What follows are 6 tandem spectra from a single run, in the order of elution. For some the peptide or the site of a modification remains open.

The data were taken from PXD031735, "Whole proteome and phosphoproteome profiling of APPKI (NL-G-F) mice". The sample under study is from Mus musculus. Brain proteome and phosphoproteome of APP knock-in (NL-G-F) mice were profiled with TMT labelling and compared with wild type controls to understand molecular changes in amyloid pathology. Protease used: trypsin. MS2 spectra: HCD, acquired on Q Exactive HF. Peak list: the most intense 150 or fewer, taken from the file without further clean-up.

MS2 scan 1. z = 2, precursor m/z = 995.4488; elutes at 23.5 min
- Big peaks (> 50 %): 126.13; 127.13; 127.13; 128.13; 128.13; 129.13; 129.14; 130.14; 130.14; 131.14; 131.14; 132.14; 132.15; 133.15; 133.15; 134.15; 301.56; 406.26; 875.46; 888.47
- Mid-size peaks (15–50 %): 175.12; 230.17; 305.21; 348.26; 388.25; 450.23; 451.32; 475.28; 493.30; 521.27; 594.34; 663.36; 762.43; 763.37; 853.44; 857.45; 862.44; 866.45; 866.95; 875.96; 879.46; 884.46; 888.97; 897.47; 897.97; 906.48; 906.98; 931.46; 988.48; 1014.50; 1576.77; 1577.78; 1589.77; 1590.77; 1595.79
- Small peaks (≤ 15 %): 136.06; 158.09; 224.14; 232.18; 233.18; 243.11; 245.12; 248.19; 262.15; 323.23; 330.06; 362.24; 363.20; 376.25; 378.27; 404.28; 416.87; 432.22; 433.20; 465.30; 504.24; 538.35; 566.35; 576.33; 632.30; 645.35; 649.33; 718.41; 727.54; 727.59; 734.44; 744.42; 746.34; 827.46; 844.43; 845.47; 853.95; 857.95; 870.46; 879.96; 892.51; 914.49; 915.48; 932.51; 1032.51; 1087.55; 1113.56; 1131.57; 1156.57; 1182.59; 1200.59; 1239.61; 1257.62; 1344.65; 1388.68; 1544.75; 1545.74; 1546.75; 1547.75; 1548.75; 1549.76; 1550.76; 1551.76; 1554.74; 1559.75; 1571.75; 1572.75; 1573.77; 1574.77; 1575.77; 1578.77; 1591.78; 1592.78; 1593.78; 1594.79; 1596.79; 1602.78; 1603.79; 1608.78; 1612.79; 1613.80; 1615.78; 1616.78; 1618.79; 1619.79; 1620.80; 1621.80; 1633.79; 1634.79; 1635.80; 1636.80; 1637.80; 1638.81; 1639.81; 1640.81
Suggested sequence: (tmtpro)-TSTS(ph)VTS(ph)VNQASTSR (prob. 95%)
Error: +2.6 ppm
Share of listed intensity explained: 55%
Cleavages seen: 11 of 14
Organism: Mus musculus
Fragment ions:
126.13 reporter
127.13 reporter
127.13 reporter
128.13 reporter
128.13 reporter
129.13 reporter
129.14 reporter
130.14 reporter
130.14 reporter
131.14 reporter
131.14 reporter
132.14 reporter
132.15 reporter
133.15 reporter
133.15 reporter
134.15 reporter
158.09 y1-NH3
175.12 y1
245.12 y2-NH3
262.15 y2
305.21 cleaved tag
363.20 y3
378.27 a1
406.26 b1
432.22 y4-H2O
433.20 y4-NH3
450.23 y4
465.30 a2
475.28 b2-H2O
493.30 b2
504.24 y5-NH3
521.27 y5
566.35 a3
576.33 b3-H2O
594.34 b3
632.30 y6-NH3
649.33 y6
663.36 b4-H3PO4
746.34 y7-NH3
762.43 b5-H3PO4
763.37 y7
844.43 y8-H2O
862.44 y8
931.46 y9-H3PO4
1032.51 y10-H3PO4
1131.57 y11-H3PO4

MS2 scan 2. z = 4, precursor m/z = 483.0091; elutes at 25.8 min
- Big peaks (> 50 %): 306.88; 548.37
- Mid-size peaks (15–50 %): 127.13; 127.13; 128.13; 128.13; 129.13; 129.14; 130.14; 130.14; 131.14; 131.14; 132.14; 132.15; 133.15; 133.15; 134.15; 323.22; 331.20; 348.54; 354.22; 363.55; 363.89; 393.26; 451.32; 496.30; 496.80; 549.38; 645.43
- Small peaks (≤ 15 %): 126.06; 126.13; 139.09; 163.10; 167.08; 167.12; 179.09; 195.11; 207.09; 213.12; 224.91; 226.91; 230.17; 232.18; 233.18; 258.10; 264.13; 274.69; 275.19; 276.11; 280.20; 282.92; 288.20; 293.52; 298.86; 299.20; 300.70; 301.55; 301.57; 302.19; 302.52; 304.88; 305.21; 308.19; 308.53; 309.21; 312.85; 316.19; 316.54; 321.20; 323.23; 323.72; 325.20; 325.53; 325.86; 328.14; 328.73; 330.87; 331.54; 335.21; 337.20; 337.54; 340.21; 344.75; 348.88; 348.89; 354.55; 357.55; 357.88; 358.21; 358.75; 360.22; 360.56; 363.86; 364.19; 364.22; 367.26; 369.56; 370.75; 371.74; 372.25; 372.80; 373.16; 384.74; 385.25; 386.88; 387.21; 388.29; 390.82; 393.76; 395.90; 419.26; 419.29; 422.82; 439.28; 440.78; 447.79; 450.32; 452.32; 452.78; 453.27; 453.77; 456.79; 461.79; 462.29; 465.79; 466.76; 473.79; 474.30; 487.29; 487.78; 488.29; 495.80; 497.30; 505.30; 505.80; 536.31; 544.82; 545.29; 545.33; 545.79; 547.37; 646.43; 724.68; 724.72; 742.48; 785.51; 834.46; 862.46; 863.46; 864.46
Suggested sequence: (tmtpro)-RRVS(ph)HS(ph)PPPK(tmtpro) (prob. 99%)
Error: +1.5 ppm
Share of listed intensity explained: 47%
Cleavages seen: 6 of 9
Organism: Mus musculus
Fragment ions:
126.13 reporter
127.13 reporter
127.13 reporter
128.13 reporter
128.13 reporter
129.13 reporter
129.14 reporter
130.14 reporter
130.14 reporter
131.14 reporter
131.14 reporter
132.14 reporter
132.15 reporter
133.15 reporter
133.15 reporter
134.15 reporter
274.69 y2++
275.19 y2++ isotope
300.70 b2-NH3++
305.21 cleaved tag
309.21 b2++
323.22 y3++
323.72 y3++ isotope
358.75 b3++
371.74 y4++
372.25 y4++ isotope
393.26 b4-H3PO4++
393.76 b4-H3PO4++ isotope
451.32 y1
452.32 y1 isotope
461.79 b5-H3PO4++
462.29 b5-H3PO4++ isotope
545.29 b6-H3PO4++
545.79 b6-H3PO4++ isotope
548.37 y2
549.38 y2 isotope
645.43 y3
646.43 y3 isotope
742.48 y4
785.51 b4-H3PO4

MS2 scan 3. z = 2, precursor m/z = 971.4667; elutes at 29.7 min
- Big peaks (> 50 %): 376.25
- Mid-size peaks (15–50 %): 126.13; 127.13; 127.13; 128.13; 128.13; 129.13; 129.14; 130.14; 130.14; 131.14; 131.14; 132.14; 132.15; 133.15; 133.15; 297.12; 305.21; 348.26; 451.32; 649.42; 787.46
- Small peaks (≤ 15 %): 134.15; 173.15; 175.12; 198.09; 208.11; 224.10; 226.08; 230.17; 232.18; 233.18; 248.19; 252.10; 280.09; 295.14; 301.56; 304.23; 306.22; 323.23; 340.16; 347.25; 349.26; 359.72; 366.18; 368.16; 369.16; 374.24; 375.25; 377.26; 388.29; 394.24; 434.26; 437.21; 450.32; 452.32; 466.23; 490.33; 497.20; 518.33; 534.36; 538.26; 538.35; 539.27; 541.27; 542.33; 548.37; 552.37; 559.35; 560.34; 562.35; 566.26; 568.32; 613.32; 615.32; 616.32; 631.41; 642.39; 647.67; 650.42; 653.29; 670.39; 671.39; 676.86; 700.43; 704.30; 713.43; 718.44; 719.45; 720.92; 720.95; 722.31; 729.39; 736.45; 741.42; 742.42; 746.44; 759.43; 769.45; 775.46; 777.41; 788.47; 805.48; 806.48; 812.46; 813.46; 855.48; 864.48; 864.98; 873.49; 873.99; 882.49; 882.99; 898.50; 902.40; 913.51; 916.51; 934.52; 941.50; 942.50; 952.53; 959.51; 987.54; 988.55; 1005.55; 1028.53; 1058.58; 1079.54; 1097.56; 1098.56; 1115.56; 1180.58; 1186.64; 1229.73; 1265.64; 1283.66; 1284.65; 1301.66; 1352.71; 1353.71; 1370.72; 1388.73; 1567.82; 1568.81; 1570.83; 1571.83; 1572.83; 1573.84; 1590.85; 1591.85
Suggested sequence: (tmtpro)-APS(ph)QAAESS(ph)PTK(tmtpro) (prob. 90%) or (tmtpro)-APS(ph)QAAES(ph)SPTK(tmtpro) (prob. 5%)
Error: +2.3 ppm
Share of listed intensity explained: 69%
Cleavages seen: 4 of 11
Organism: Mus musculus
Fragment ions for the first candidate:
126.13 reporter
127.13 reporter
127.13 reporter
128.13 reporter
128.13 reporter
129.13 reporter
129.14 reporter
130.14 reporter
130.14 reporter
131.14 reporter
131.14 reporter
132.14 reporter
132.15 reporter
133.15 reporter
133.15 reporter
134.15 reporter
305.21 cleaved tag
306.22 cleaved tag isotope
348.26 a1
349.26 a1 isotope
376.25 b1
377.26 b1 isotope
451.32 y1
452.32 y1 isotope
534.36 y2-H2O
542.33 b3-H3PO4
552.37 y2
631.41 y3-H2O
649.42 y3
650.42 y3 isotope
670.39 b4-H3PO4
671.39 b4-H3PO4 isotope
718.44 y4-H3PO4
719.45 y4-H3PO4 isotope
741.42 b5-H3PO4
742.42 b5-H3PO4 isotope
805.48 y5-H3PO4
806.48 y5-H3PO4 isotope
812.46 b6-H3PO4
813.46 b6-H3PO4 isotope
934.52 y6-H3PO4
941.50 b7-H3PO4
942.50 b7-H3PO4 isotope
1005.55 y7-H3PO4
1028.53 b8-H3PO4

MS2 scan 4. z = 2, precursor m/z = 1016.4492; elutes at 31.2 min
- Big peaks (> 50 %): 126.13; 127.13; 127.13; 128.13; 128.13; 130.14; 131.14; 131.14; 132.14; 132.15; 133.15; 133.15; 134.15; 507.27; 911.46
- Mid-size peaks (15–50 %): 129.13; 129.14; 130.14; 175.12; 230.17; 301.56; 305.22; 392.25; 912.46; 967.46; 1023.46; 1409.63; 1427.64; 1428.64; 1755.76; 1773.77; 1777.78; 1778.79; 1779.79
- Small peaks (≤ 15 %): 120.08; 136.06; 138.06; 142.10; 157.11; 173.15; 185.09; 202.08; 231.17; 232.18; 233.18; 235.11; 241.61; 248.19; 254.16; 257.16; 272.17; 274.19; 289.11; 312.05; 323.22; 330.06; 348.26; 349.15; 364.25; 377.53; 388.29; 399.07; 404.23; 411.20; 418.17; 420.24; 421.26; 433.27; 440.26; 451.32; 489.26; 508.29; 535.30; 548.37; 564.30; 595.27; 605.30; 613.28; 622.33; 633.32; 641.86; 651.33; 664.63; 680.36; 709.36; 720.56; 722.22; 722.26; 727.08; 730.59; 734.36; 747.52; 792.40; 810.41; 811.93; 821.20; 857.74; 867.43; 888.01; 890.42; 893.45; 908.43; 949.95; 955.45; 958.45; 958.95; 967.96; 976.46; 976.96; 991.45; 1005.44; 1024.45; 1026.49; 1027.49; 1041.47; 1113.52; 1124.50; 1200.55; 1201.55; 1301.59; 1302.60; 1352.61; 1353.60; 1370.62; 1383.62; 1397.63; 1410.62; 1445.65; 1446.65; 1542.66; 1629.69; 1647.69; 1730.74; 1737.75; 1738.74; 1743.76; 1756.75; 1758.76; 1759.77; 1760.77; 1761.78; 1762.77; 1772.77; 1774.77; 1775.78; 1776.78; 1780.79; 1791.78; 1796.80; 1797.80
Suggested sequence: (tmtpro)-SDGS(ph)TSSDTTSNSFVR (prob. 70%) or (tmtpro)-SDGST(ph)SSDTTSNSFVR (prob. 30%)
Fragment ions for the first candidate:
120.08 Imm-F
126.13 reporter
127.13 reporter
127.13 reporter
128.13 reporter
128.13 reporter
129.13 reporter
129.14 reporter
130.14 reporter
130.14 reporter
131.14 reporter
131.14 reporter
132.14 reporter
132.15 reporter
133.15 reporter
133.15 reporter
134.15 reporter
157.11 y1-H2O
175.12 y1
202.08 internal SN
235.11 internal SF
257.16 y2-NH3
274.19 y2
289.11 internal SNS
305.22 cleaved tag
349.15 internal NSF
364.25 a1
392.25 b1
404.23 y3-NH3
421.26 y3
489.26 b2-H2O
507.27 b2
508.29 y4
564.30 b3
605.30 y5-NH3
622.33 y5
633.32 b4-H3PO4
709.36 y6
734.36 b5-H3PO4
792.40 y7-H2O
810.41 y7
893.45 y8-H2O
908.43 b7-H3PO4
911.46 y8
912.46 y8 isotope
967.46 precursor-H3PO4++
967.96 precursor-H3PO4++ isotope
1023.46 b8-H3PO4
1024.45 b8-H3PO4 isotope
1026.49 y9
1027.49 y9 isotope
1113.52 y10
1124.50 b9-H3PO4
1200.55 y11
1201.55 y11 isotope
1301.59 y12
1302.60 y12 isotope
1370.62 y13-H3PO4
1427.64 y14-H3PO4
1428.64 y14-H3PO4 isotope
1542.66 y15-H3PO4

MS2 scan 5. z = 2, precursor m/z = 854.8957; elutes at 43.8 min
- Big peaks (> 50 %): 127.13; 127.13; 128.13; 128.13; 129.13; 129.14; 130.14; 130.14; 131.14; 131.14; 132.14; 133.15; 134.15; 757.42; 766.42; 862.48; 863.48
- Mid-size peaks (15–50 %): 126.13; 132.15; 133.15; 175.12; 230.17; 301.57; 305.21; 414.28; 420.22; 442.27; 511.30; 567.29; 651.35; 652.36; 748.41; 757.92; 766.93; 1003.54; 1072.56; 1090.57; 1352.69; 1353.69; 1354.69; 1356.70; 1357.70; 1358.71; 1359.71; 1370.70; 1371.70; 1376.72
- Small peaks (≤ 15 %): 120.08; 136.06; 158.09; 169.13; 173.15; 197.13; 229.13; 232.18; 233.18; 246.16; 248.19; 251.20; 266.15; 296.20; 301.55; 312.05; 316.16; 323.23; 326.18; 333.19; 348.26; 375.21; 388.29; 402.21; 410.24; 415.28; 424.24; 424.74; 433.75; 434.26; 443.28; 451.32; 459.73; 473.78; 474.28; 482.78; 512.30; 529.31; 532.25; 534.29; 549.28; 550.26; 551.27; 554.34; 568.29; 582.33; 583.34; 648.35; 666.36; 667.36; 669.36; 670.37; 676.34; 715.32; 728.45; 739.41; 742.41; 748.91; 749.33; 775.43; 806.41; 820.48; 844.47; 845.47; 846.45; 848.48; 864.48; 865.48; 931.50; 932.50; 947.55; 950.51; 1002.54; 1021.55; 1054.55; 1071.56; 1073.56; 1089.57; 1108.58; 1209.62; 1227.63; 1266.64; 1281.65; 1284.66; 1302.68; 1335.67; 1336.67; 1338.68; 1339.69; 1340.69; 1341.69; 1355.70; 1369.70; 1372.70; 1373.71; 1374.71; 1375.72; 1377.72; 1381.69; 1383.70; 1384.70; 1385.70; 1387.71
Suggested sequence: (tmtpro)-HS(ph)AS(ph)PVVFSSAR (prob. 99%)
Error: +3.6 ppm
Share of listed intensity explained: 52%
Cleavages seen: 8 of 11
Organism: Mus musculus
Fragment ions:
120.08 Imm-F
126.13 reporter
127.13 reporter
127.13 reporter
128.13 reporter
128.13 reporter
129.13 reporter
129.14 reporter
130.14 reporter
130.14 reporter
131.14 reporter
131.14 reporter
132.14 reporter
132.15 reporter
133.15 reporter
133.15 reporter
134.15 reporter
158.09 y1-NH3
175.12 y1
229.13 y2-NH3
246.16 y2
296.20 internal PVV
305.21 cleaved tag
316.16 y3-NH3
333.19 y3
402.21 y4-H2O
414.28 a1
415.28 a1 isotope
420.22 y4
442.27 b1
443.28 b1 isotope
511.30 b2-H3PO4
512.30 b2-H3PO4 isotope
549.28 y5-H2O
550.26 y5-NH3
551.27 y5-NH3 isotope
567.29 y5
568.29 y5 isotope
582.33 b3-H3PO4
583.34 b3-H3PO4 isotope
648.35 y6-H2O
666.36 y6
667.36 y6 isotope
749.33 b4-H3PO4
844.47 y8-H2O
862.48 y8
931.50 y9-H3PO4
1002.54 y10-H3PO4

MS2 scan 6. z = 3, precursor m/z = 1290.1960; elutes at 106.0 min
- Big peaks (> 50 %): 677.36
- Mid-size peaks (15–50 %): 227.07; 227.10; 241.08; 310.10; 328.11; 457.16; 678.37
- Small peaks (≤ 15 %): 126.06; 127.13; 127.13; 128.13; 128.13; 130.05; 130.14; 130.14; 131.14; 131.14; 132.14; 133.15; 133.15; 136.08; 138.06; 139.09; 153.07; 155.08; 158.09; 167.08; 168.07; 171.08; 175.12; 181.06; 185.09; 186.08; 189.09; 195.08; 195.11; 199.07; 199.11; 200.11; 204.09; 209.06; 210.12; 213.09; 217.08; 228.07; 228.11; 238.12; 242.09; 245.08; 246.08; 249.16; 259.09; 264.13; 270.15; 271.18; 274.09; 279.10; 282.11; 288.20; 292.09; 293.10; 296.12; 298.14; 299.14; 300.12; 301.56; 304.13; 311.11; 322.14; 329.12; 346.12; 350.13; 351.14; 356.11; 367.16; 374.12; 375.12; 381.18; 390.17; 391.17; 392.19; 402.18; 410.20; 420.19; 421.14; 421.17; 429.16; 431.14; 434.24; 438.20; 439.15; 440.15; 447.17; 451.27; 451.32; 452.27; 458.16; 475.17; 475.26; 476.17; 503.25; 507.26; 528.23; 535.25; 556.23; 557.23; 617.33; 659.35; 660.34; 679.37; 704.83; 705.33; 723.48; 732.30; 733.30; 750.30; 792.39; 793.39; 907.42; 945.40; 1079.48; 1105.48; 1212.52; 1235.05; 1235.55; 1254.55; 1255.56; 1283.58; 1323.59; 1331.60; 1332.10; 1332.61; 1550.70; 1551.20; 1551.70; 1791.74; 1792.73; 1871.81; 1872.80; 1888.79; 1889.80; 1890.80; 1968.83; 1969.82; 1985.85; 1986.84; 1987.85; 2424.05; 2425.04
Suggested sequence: (ac)-SEDTVPEAAS(ph)PPPSQGQHYFDRFS(ph)EDDPEYLR (prob. 50%) or (ac)-SEDTVPEAASPPPSQGQHY(ph)FDRFS(ph)EDDPEYLR (prob. 15%) or (ac)-SEDTVPEAASPPPS(ph)QGQHYFDRFS(ph)EDDPEYLR (prob. 15%)
Fragment ions for the first candidate:
127.13 reporter
127.13 reporter
128.13 reporter
128.13 reporter
130.14 reporter
130.14 reporter
131.14 reporter
131.14 reporter
132.14 reporter
133.15 reporter
133.15 reporter
136.08 Imm-Y
158.09 y1-NH3
167.08 internal PS-H2O
175.12 y1
185.09 internal PS
189.09 internal DT-CO
195.11 internal PP
199.07 internal DT-H2O
199.11 internal PE-CO
200.11 internal PE-CO isotope
213.09 internal DP
217.08 internal DT
227.07 internal ED-H2O
227.10 internal PE
228.07 internal ED-H2O isotope
228.11 internal PE isotope
241.08 b2-H2O
242.09 b2-H2O isotope
245.08 internal ED
246.08 internal ED isotope
259.09 b2
271.18 y2-NH3
288.20 y2
298.14 internal PEA
299.14 internal PEA isotope
328.11 internal DDP
329.12 internal DDP isotope
346.12 a3
356.11 b3-H2O
374.12 b3
375.12 b3 isotope
390.17 internal PEY
391.17 internal PEY isotope
410.20 internal PPSQ
434.24 y3-NH3
447.17 a4
451.27 y3
452.27 y3 isotope
457.16 b4-H2O
458.16 b4-H2O isotope
475.17 b4
476.17 b4 isotope
503.25 internal PEYL
507.26 internal PPPSQ
556.23 b5-H2O
557.23 b5-H2O isotope
659.35 y5-H2O
660.34 y5-NH3
677.36 y5
678.37 y5 isotope
679.37 y5 2nd isotope
704.83 y11-H3PO4++
705.33 y11-H3PO4++ isotope
792.39 y6
793.39 y6 isotope
907.42 y7
1105.48 y9-H3PO4
1331.60 y22-H3PO4++